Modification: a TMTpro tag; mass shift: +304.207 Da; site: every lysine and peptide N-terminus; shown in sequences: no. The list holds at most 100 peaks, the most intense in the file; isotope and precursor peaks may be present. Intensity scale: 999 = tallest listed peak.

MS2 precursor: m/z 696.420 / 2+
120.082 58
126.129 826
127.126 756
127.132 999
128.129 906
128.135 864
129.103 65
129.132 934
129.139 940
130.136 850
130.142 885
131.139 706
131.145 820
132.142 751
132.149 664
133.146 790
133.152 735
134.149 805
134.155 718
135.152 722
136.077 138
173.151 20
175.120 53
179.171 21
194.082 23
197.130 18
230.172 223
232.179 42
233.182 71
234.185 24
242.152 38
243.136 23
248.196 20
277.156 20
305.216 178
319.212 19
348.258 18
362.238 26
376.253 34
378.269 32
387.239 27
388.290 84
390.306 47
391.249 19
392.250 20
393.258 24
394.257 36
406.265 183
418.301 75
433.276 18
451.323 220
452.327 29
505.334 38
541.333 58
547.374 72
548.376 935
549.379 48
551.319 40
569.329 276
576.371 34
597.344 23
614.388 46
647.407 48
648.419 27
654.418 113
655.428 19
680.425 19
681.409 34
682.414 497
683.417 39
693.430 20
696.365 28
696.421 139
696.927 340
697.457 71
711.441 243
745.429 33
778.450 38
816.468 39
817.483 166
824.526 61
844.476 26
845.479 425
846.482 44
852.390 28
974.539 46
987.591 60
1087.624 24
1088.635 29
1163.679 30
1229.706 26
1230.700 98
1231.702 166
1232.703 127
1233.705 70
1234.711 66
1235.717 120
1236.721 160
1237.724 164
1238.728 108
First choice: ISAAMYK - very high
Modifications: only the fixed ones
Monoisotopic mass: 1390.8140 Da
Bond coverage: 6 of 6
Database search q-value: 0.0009
Protein: Cytoplasmic FMR1-interacting protein 2 (Cyfip2, Q5SQX6)
Protein positions: 771-777
Protein's organism: Mus musculus
Assigned peaks: y1 +K at 451.323, y2 +Y at 614.388, y3 +M at 745.429, y4 +A at 816.468, y6 +SA at 974.539, b1 +I at 418.301, b2 +S at 505.334, b3 +A at 576.371, b4 +A at 647.407, b5 +M at 778.450, a1 at 390.306, a3 at 548.376, p++ at 696.421, Imm-Y at 136.077, intact tag at 305.216, reporter ion at 126.129, reporter ion at 127.126, reporter ion at 127.132, reporter ion at 128.129, reporter ion at 128.135, reporter ion at 129.132, reporter ion at 129.139, reporter ion at 130.136, reporter ion at 130.142, reporter ion at 131.139, reporter ion at 131.145, reporter ion at 132.142, reporter ion at 132.149, reporter ion at 133.146, reporter ion at 133.152, reporter ion at 134.149, reporter ion at 134.155, reporter ion at 135.152, y1 isotope at 452.327, a3 isotope at 549.379

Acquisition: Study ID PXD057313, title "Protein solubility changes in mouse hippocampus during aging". Sample from Mus musculus. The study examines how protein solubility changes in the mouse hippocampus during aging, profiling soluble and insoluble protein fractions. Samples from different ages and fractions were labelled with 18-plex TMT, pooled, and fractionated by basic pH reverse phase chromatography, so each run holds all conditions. Conditions of this sample: run type: fraction series; material: hippocampus; fraction: 20. Protease used: trypsin. For these measurements the instrument was Orbitrap Exploris 480 and fragmentation was done by HCD.